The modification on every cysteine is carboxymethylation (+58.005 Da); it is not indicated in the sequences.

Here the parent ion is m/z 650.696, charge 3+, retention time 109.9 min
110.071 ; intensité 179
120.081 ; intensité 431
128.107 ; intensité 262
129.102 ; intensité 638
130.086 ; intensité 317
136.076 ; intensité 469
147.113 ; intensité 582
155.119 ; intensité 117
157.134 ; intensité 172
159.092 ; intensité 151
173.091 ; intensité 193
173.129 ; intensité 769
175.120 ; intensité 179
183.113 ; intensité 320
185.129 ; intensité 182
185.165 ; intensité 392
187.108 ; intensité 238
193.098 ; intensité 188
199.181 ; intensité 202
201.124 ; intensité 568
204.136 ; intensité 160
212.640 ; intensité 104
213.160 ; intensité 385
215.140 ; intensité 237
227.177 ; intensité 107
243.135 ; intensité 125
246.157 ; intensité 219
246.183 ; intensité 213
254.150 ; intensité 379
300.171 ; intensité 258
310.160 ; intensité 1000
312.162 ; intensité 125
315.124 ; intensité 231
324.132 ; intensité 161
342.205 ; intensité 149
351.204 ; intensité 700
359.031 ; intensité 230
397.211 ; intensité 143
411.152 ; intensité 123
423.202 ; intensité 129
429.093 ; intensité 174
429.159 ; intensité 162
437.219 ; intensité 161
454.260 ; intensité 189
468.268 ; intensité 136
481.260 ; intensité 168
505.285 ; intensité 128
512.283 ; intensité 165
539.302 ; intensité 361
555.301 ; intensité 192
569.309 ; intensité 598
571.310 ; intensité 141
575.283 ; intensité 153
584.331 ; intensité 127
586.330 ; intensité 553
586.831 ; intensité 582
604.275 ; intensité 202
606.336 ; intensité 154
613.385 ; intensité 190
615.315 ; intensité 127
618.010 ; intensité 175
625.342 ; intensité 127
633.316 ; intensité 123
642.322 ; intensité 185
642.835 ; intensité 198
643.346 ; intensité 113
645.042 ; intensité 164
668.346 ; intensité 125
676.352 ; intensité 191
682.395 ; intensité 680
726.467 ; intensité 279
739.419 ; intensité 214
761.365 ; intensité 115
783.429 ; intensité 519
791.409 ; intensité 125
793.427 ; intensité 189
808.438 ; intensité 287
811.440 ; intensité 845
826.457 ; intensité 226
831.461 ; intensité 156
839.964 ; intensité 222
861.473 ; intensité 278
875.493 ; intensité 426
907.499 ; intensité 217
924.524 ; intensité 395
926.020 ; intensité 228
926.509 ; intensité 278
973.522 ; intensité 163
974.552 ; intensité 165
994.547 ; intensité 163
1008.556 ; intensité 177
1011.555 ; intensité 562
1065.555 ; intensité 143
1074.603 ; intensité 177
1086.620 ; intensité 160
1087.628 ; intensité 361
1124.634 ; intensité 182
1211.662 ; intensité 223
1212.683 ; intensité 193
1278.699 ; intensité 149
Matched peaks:
147.113 y1 +K
246.183 y2 +V
512.283 y4 +HE
569.309 y5 +G
682.395 y6 +I
811.440 y7 +E
924.524 y8 +I
1011.555 y9 +S
1124.634 y10 +L
1211.662 y11 +S
606.336 y11++
783.429 y12++ +K(bio)
839.964 y13++ +I
875.493 y14++ +A
926.020 y15++ +T
201.124 b2 +VT
739.419 b5 +AIK(bio)
826.457 b6 +S
129.102 y1-H2O
130.086 y1-NH3
793.427 y7-H2O
397.211 y7-H2O++
907.499 y8-NH3
454.260 y8-NH3++
994.547 y9-NH3
831.461 y13-NH3++
183.113 b2-H2O
254.150 b3-H2O
808.438 b6-H2O
1008.556 b8-H2O
505.285 b8-NH3++
173.129 a2
324.132 int(GHE)
423.202 int(GHEV)
437.219 int(EIGH)
539.302 int(AIK(bio))
555.301 int(IK(bio)S)
110.071 imm(H)
Best hit: VTAIK(bio)SLSIEIGHEVK
Conf.: 90%
Not ruled out: none in contention
Modifications: biotinylation on K5
Matched intensity: 47%
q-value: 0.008
Source protein: BET1 homolog (BET1, O15155)
Position in protein: 43-58
Observed mass: 1949.066 Da
Residues whose order the peaks leave open: H13-E14

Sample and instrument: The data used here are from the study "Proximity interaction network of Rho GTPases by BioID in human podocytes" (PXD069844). The analysed material came from Homo sapiens. BioID proximity labelling in immortalized human podocytes with BirA-tagged RhoA, Rac1 and Cdc42 baits. Baits cover wild-type, nucleotide-free and constitutively active forms to map interactors of each nucleotide state. Sample conditions: material: immortalized podocytes, streptavidin pulldown; treatment: BioID bait Rac1; genotype: nucleotide-free mutant. Proteolysis was carried out with trypsin. The measurements were made on Orbitrap Fusion.